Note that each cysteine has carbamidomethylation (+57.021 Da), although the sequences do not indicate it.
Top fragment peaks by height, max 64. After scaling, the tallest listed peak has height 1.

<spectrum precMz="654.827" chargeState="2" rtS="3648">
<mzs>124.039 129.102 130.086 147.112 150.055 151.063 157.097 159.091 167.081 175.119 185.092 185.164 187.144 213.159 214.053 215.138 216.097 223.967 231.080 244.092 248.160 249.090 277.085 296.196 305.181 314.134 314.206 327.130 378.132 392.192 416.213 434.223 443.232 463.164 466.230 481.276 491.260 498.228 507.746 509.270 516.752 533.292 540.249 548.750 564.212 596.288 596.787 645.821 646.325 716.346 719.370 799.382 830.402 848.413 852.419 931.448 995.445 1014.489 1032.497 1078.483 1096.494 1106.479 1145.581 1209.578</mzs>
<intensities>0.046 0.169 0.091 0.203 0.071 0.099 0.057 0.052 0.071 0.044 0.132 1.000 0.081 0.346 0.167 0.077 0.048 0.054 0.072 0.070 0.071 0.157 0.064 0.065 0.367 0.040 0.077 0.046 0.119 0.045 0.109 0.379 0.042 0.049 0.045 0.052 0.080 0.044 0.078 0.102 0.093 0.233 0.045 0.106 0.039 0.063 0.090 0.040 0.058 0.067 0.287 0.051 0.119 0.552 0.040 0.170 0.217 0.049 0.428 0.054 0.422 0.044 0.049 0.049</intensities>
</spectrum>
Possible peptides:
  VLTM[+15.9949]EWVEGTK 0.99
Formula: C58H93N13O19S
Theoretical neutral mass: 1307.6431 Da
Share of listed intensity explained: 81%
Cleavages seen: 10 of 10
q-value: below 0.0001
Measured neutral mass: 1307.639 Da
Order taken from the database: none
Peak annotations: y1-H2O+ = 129.102; y1-NH3+ = 130.086; y1+ = 147.112; immonium W = 159.091; a2+ = 185.164; LT-CO internal = 187.144; b2+ = 213.159; LT internal = 215.138; TM[+15.9949]-H2O internal = 231.080; y2+ = 248.160; TM[+15.9949] internal = 249.090; M[+15.9949]E internal = 277.085; b3-H2O+ = 296.196; y3+ = 305.181; b3+ = 314.206; TM[+15.9949]E internal = 378.132; y4-H2O+ = 416.213; y4+ = 434.223; b4-H2O+ = 443.232; M[+15.9949]EW internal = 463.164; y8-CH4SO++ = 466.230; y8++ = 498.228; y9-CH4SO++ = 516.752; y5+ = 533.292; y9++ = 548.750; TM[+15.9949]EW internal = 564.212; y10-H2O++ = 596.288; y10-H2O++ 13C = 596.787; precursor-H2O++ = 645.821; precursor-H2O++ 13C = 646.325; y6+ = 719.370; y7-H2O+ = 830.402; y7+ = 848.413; y8-CH4SO+ = 931.448; y8+ = 995.445; y9-CH4SO+ = 1032.497; y9-H2O+ = 1078.483; y9+ = 1096.494; y10-CH4SO+ = 1145.581; y10+ = 1209.578

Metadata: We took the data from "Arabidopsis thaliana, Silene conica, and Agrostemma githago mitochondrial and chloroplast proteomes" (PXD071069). Sample details: organism: Arabidopsis thaliana; strain: Col-0; material: purified chloroplasts from rosette leaves; time: about 9 weeks after sowing; medium: potting mix, short day (10 h light); extract: PreOmics iST lysis, S-trap tryptic digest. The peptides result from digestion with trypsin. Fragmentation: HCD; instrument: Q Exactive HF.